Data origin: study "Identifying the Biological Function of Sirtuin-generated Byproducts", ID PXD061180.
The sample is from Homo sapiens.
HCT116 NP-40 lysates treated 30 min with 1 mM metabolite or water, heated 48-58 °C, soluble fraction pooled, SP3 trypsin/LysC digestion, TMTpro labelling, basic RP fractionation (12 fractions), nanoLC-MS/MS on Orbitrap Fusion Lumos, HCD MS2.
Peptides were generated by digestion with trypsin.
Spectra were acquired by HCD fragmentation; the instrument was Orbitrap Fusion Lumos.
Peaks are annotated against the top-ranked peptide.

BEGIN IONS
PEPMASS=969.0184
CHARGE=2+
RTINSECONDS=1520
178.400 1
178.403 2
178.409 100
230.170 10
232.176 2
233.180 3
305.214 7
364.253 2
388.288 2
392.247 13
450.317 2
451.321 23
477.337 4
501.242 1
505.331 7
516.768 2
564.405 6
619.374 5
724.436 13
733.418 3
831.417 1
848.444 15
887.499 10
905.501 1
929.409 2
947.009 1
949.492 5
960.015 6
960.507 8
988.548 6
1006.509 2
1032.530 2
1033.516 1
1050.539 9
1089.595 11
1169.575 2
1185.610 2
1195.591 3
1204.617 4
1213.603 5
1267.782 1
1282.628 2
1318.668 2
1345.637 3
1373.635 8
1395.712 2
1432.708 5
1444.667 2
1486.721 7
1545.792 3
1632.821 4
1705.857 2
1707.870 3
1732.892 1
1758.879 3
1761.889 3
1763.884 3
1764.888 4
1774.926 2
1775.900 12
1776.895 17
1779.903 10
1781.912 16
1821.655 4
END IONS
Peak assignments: y1 +K[TMTpro] = 451.321, y2 +I = 564.405, y3 +C[Carbamidomethyl] = 724.436, y4 +Y = 887.499, y5 +T = 988.548, y6 +T = 1089.595, y7 +D = 1204.617, y8 +N = 1318.668, y9 +N = 1432.708, y10 +I = 1545.792, b1 +[TMTpro]-S = 392.247, b2 +I = 505.331, b3 +N = 619.374, b4 +N = 733.418, b5 +D = 848.444, b6 +T = 949.492, b7 +T = 1050.539, b8 +Y = 1213.603, b9 +C[Carbamidomethyl] = 1373.635, b10 +I = 1486.721, b5-NH3 = 831.417, b7-H2O = 1032.530, b7-NH3 = 1033.516, b8-H2O = 1195.591, a1 = 364.253, a2 = 477.337, a8 = 1185.610, a9 = 1345.637, p-H2O²⁺ = 960.015, p-NH3²⁺ = 960.507, tag ion = 305.214
Candidate: [TMTpro]-SINNDTTYC[Carbamidomethyl]IK[TMTpro], high, 99%
Molecular formula: C71[13C]14H139N17[15N]4O27S
Theoretical neutral mass: 1936.0221 Da
Precursor error: +0.1 ppm
Matched intensity: 47%
Cleavages seen: 10 of 10
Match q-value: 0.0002
Order not shown by the fragments: none